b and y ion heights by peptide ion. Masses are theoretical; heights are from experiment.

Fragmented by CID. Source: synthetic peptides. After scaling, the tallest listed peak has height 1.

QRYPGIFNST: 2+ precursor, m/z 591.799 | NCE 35
  207.098,0.04 <y2>
  285.167,0.12 <b2>
  321.140,0.05 <y3>
  358.198,0.02 <b6^2>
  448.230,0.32 <b3>
  468.209,0.22 <y4>
  488.754,0.23 <b8^2>
  532.270,1.00 <b9^2>
  545.283,0.03 <b4>
  581.293,0.02 <y5>
  602.305,0.03 <b5>
  638.314,0.01 <y6>
  715.389,0.48 <b6>
  735.367,0.39 <y7>
  862.457,0.21 <b7>
  898.430,0.10 <y8>
  976.500,0.12 <b8>
  1054.532,0.01 <y9>
  1063.532,0.01 <b9>

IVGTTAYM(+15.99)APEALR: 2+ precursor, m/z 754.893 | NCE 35
  213.160,0.01 <b2>
  270.181,0.02 <b3>
  288.203,0.04 <y2>
  359.240,0.06 <y3>
  371.229,0.05 <b4>
  402.208,0.01 <y7^2>
  472.277,0.03 <b5>
  483.739,0.03 <y8^2>
  488.283,0.03 <y4>
  519.258,0.03 <y9^2>
  543.314,0.11 <b6>
  569.782,0.07 <y10^2>
  585.336,0.79 <y5>
  620.306,0.07 <y11^2>
  648.816,0.56 <y12^2>
  656.373,0.64 <y6>
  698.350,0.18 <y13^2>
  706.377,0.08 <b7>
  803.408,0.51 <y7>
  853.412,0.12 <b8>
  924.450,0.22 <b9>
  966.471,1.00 <y8>
  1021.502,0.01 <b10>
  1037.508,0.55 <y9>
  1138.556,0.43 <y10>
  1150.545,0.04 <b11>
  1221.582,0.05 <b12>
  1239.604,0.04 <y11>
  1296.625,0.31 <y12>
  1334.666,0.08 <b13>
  1395.694,0.01 <y13>

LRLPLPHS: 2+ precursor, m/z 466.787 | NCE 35
  227.126,0.01 <y4^2>
  240.668,0.01 <b4^2>
  243.109,0.04 <y2>
  270.192,0.03 <b2>
  297.210,0.01 <b5^2>
  332.195,0.04 <y6^2>
  340.162,0.21 <y3>
  345.737,0.13 <b6^2>
  383.277,0.04 <b3>
  410.245,0.01 <y7^2>
  414.266,1.00 <b7^2>
  453.246,0.01 <y4>
  480.329,0.01 <b4>
  550.298,0.03 <y5>
  593.413,0.60 <b5>
  663.382,0.04 <y6>
  690.466,0.08 <b6>
  819.484,0.01 <y7>
  827.525,0.01 <b7>

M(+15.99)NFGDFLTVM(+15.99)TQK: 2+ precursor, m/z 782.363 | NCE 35
  262.086,0.15 <b2>
  275.171,0.02 <y2>
  376.219,0.14 <y3>
  409.154,0.29 <b3>
  466.175,0.04 <b4>
  492.265,0.01 <y8^2>
  523.254,0.61 <y4>
  578.289,0.01 <y10^2>
  581.202,0.24 <b5>
  622.323,0.36 <y5>
  651.824,0.08 <y11^2>
  708.845,0.01 <y12^2>
  723.371,1.00 <y6>
  728.271,0.15 <b6>
  836.455,0.53 <y7>
  841.355,0.22 <b7>
  942.403,0.12 <b8>
  983.523,0.48 <y8>
  1041.471,0.15 <b9>
  1098.550,0.18 <y9>
  1155.571,0.72 <y10>
  1188.506,0.09 <b10>
  1289.554,0.03 <b11>
  1302.640,0.28 <y11>
  1416.683,0.01 <y12>
  1417.613,0.06 <b12>

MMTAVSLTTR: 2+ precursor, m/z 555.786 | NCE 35
  175.119,0.05 <y1>
  263.088,0.23 <b2>
  276.167,0.09 <y2>
  338.703,0.01 <y6^2>
  364.136,0.19 <b3>
  374.222,0.01 <y7^2>
  377.214,0.14 <y3>
  424.745,0.15 <y8^2>
  435.173,0.04 <b4>
  490.266,0.27 <y9^2>
  490.298,0.27 <y4>
  534.241,0.42 <b5>
  577.330,0.81 <y5>
  621.273,0.08 <b6>
  676.399,0.33 <y6>
  734.358,0.04 <b7>
  747.436,0.11 <y7>
  835.405,0.08 <b8>
  848.484,1.00 <y8>
  936.453,0.03 <b9>
  979.524,0.06 <y9>

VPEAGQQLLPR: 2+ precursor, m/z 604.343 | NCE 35
  175.119,0.01 <y1>
  197.128,0.02 <b2>
  272.172,0.22 <y2>
  313.703,0.01 <y5^2>
  326.171,0.03 <b3>
  385.256,0.11 <y3>
  397.208,0.03 <b4>
  406.243,0.01 <y7^2>
  454.230,0.01 <b5>
  498.340,0.06 <y4>
  506.283,0.01 <y9^2>
  554.809,1.00 <y10^2>
  582.288,0.05 <b6>
  626.398,0.07 <y5>
  710.347,0.03 <b7>
  754.457,0.05 <y6>
  811.478,0.18 <y7>
  823.431,0.06 <b8>
  882.516,0.17 <y8>
  936.515,0.15 <b9>
  1011.558,0.13 <y9>
  1033.568,0.01 <b10>
  1108.611,0.02 <y10>

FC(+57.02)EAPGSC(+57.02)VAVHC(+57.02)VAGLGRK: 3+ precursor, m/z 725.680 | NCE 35
  237.163,0.01 <y4^2>
  301.193,0.01 <y6^2>
  303.214,0.01 <y2>
  308.106,0.13 <b2>
  350.727,0.01 <y7^2>
  360.235,0.01 <y3>
  437.149,0.06 <b3>
  473.319,0.01 <y4>
  499.272,0.03 <y9^2>
  508.186,0.14 <b4>
  530.341,0.01 <y5>
  548.806,0.02 <y10^2>
  584.324,0.02 <y11^2>
  601.378,0.01 <y6>
  605.239,0.02 <b5>
  658.282,0.02 <b12^2>
  662.260,0.06 <b6>
  700.446,0.03 <y7>
  713.874,0.13 <y13^2>
  738.297,0.01 <b13^2>
  749.292,0.01 <b7>
  757.390,0.02 <y14^2>
  785.901,0.02 <y15^2>
  787.831,0.01 <b14^2>
  823.350,0.01 <b15^2>
  834.427,1.00 <y16^2>
  851.860,0.02 <b16^2>
  860.477,0.03 <y8>
  869.946,0.28 <y17^2>
  908.402,0.01 <b17^2>
  909.323,0.02 <b8>
  934.467,0.67 <y18^2>
  936.913,0.02 <b18^2>
  997.536,0.01 <y9>
  1008.391,0.01 <b9>
  1014.482,0.03 <y19^2>
  1014.964,0.03 <b19^2>
  1079.428,0.01 <b10>
  1096.604,0.01 <y10>
  1167.641,0.01 <y11>
  1178.497,0.01 <b11>
  1266.710,0.01 <y12>
  1315.556,0.01 <b12>
  1667.847,0.01 <y16>

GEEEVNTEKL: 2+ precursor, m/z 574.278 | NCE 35
  187.071,0.17 <b2>
  260.197,0.41 <y2>
  302.669,0.01 <y5^2>
  316.114,0.16 <b3>
  352.203,0.04 <y6^2>
  389.239,0.20 <y3>
  445.157,0.33 <b4>
  481.245,0.50 <y8^2>
  490.287,0.46 <y4>
  508.730,0.85 <b9^2>
  544.225,1.00 <b5>
  604.330,0.88 <y5>
  658.268,0.38 <b6>
  703.398,0.44 <y6>
  759.316,0.12 <b7>
  832.441,0.42 <y7>
  888.358,0.49 <b8>
  961.484,0.51 <y8>
  1016.453,0.41 <b9>

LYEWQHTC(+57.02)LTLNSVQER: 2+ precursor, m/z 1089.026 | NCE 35
  304.162,0.01 <y2>
  406.197,0.07 <b3>
  432.220,0.13 <y3>
  473.751,0.01 <y8^2>
  530.293,0.01 <y9^2>
  531.289,0.07 <y4>
  559.740,0.01 <b8^2>
  592.277,0.07 <b4>
  610.309,0.02 <y10^2>
  616.282,0.01 <b9^2>
  618.321,0.23 <y5>
  666.806,0.02 <b10^2>
  720.335,0.14 <b5>
  729.362,0.09 <y12^2>
  732.363,0.44 <y6>
  780.369,0.01 <b12^2>
  845.448,0.36 <y7>
  857.394,0.42 <b6>
  873.419,0.03 <b14^2>
  886.431,0.34 <y14^2>
  937.449,0.03 <b15^2>
  946.495,0.69 <y8>
  950.952,0.28 <y15^2>
  958.442,0.57 <b7>
  1001.970,0.01 <b16^2>
  1032.484,0.05 <y16^2>
  1059.579,0.27 <y9>
  1118.472,0.13 <b8>
  1219.610,0.73 <y10>
  1231.556,0.27 <b9>
  1320.658,1.00 <y11>
  1332.604,0.16 <b10>
  1445.688,0.16 <b11>
  1457.717,0.98 <y12>
  1559.731,0.19 <b12>
  1585.775,0.18 <y13>
  1646.763,0.05 <b13>
  1745.832,0.06 <b14>
  1771.854,0.03 <y14>
  1873.890,0.05 <b15>
  1900.897,0.01 <y15>

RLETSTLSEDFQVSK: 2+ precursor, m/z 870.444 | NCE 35
  270.192,0.01 <b2>
  333.213,0.09 <y3>
  399.235,0.04 <b3>
  401.227,0.01 <b7^2>
  426.709,0.01 <y7^2>
  461.272,0.04 <y4>
  500.283,0.04 <b4>
  509.264,0.01 <b9^2>
  566.778,0.03 <b10^2>
  577.290,0.01 <y10^2>
  587.315,0.03 <b5>
  608.340,0.44 <y5>
  620.806,0.01 <y11^2>
  640.312,0.04 <b11^2>
  671.330,0.02 <y12^2>
  688.362,0.12 <b6>
  704.341,0.04 <b12^2>
  723.367,0.13 <y6>
  735.852,0.01 <y13^2>
  753.875,0.08 <b13^2>
  792.394,0.01 <y14^2>
  797.391,0.04 <b14^2>
  801.446,0.31 <b7>
  852.410,0.24 <y7>
  888.479,0.11 <b8>
  939.442,0.13 <y8>
  1017.521,0.25 <b9>
  1052.526,0.03 <y9>
  1132.548,1.00 <b10>
  1153.573,0.02 <y10>
  1240.606,0.03 <y11>
  1279.616,0.16 <b11>
  1341.653,0.07 <y12>
  1407.675,0.27 <b12>
  1470.696,0.01 <y13>
  1506.743,0.35 <b13>
  1583.780,0.02 <y14>
  1593.776,0.10 <b14>

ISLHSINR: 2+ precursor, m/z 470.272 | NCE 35
  175.119,0.05 <y1>
  201.123,0.07 <b2>
  226.137,0.01 <b4^2>
  245.143,0.01 <y4^2>
  289.162,0.09 <y2>
  313.672,0.79 <y5^2>
  326.195,0.01 <b6^2>
  370.214,0.80 <y6^2>
  383.216,0.01 <b7^2>
  402.246,0.17 <y3>
  413.730,0.91 <y7^2>
  451.266,0.31 <b4>
  489.278,1.00 <y4>
  538.298,0.09 <b5>
  626.337,0.75 <y5>
  651.382,0.04 <b6>
  739.421,0.24 <y6>
  765.425,0.06 <b7>
  826.453,0.12 <y7>